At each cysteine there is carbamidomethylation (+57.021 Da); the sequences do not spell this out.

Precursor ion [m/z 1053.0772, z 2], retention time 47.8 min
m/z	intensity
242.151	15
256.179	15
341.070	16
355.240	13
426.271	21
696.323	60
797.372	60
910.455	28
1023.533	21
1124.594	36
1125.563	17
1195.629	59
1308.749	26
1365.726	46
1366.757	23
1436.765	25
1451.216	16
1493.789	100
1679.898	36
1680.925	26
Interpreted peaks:
696.32: y6
797.37: y7 +T
910.46: y8 +I
1023.53: y9 +L
1124.59: y10 +T
1195.63: y11 +A
1365.73: y13 +GI
1436.77: y14 +A
1493.79: y15 +G
1679.90: y17 +SV
242.15: b3 +AGL
355.24: b4 +L
426.27: b5 +A
Candidate sequences:
  AGLLASVGAGIATLITPSDYSK: almost certain
Modified residues: none | Molecular formula: C94H157N23O31 | Source protein: Phosphorylated carbohydrates phosphatase (FEAC_25140, A0A0D8FU21) | Precursor neutral mass: 2104.140 Da

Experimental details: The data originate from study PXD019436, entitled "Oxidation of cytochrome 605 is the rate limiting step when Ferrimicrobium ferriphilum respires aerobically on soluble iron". Species of origin: Ferrimicrobium acidiphilum DSM 19497. The peptides come from proteins digested with trypsin. Acquisition details: instrument Orbitrap Fusion, fragmentation HCD.